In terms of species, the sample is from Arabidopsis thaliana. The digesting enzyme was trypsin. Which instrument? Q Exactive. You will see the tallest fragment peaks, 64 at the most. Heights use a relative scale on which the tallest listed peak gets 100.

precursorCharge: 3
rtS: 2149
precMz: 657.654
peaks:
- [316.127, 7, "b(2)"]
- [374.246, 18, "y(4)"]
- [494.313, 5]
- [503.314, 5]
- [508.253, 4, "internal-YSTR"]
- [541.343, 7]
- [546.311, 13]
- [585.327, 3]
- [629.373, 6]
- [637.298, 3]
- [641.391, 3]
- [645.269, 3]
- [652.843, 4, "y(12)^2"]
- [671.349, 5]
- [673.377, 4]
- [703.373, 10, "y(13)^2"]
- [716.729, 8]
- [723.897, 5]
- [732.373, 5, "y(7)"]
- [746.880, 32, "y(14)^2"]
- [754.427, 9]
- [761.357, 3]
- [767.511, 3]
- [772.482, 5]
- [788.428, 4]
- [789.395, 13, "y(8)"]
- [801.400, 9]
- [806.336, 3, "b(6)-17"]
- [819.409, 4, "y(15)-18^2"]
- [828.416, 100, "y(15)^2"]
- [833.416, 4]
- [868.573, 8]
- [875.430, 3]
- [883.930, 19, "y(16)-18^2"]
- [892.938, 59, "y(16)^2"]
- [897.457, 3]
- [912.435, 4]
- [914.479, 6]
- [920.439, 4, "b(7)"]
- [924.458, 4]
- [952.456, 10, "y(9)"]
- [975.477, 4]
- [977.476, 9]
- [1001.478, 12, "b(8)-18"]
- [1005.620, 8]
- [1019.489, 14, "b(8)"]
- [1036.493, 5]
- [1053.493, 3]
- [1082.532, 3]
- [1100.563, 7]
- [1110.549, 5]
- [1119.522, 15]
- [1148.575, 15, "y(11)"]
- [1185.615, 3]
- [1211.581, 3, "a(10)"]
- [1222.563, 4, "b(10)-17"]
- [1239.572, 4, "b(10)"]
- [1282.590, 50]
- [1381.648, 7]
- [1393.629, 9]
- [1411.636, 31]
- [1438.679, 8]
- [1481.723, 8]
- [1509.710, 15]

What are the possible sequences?
1. WEYSTRPVYGWGDVGAK - confident, 99%